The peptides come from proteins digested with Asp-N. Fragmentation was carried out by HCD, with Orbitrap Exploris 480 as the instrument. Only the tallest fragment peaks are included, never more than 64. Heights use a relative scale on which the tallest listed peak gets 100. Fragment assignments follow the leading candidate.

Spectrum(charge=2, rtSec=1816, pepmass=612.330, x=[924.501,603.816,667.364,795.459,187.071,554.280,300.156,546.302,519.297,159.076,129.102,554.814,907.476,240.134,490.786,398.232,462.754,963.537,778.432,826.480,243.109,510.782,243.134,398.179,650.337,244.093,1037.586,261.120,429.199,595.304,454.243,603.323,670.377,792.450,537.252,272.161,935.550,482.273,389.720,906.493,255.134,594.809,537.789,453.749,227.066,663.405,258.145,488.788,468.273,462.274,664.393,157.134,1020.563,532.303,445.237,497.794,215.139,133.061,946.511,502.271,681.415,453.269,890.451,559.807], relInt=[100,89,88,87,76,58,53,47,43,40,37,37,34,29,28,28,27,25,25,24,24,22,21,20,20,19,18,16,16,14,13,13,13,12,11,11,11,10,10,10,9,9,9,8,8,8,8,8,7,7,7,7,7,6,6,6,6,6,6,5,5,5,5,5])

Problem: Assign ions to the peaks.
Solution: 133.061 -> y1 | 159.076 -> a2 | 187.071 -> b2 | 215.139 -> int LE-CO | 240.134 -> int EK-H2O | 243.109 -> y2-H2O | 243.134 -> int LE | 244.093 -> y2-NH3 | 258.145 -> int EK | 261.120 -> y2 | 272.161 -> a3 | 300.156 -> b3 | 389.720 -> y6-NH3++ | 398.179 -> y3 | 398.232 -> y6++ | 429.199 -> b4 | 453.749 -> y7-H2O++ | 454.243 -> y7-NH3++ | 462.754 -> y7++ | 482.273 -> b8++ | 510.782 -> y8-NH3++ | 519.297 -> y8++ | 537.252 -> y4-NH3 | 537.789 -> b9-NH3++ | 546.302 -> b9++ | 554.280 -> y4 | 554.814 -> y9++ | 603.323 -> prec-H2O++ | 603.816 -> prec-NH3++ | 650.337 -> y5-NH3 | 667.364 -> y5 | 670.377 -> b6 | 778.432 -> y6-NH3 | 795.459 -> y6 | 826.480 -> b7 | 906.493 -> y7-H2O | 907.476 -> y7-NH3 | 924.501 -> y7 | 946.511 -> b8-NH3 | 963.537 -> b8 | 1020.563 -> y8-NH3 | 1037.586 -> y8

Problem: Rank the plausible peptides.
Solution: DALEKIRHQN
Certainty: 99%
Alternatives: none close

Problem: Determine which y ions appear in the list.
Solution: y1, y2, y3, y4, y5, y6, y7, y8 and y9.

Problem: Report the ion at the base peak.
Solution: The ion observed at m/z 924.501 is y7. It represents the last 7 residues (EKIRHQN), charge 1+.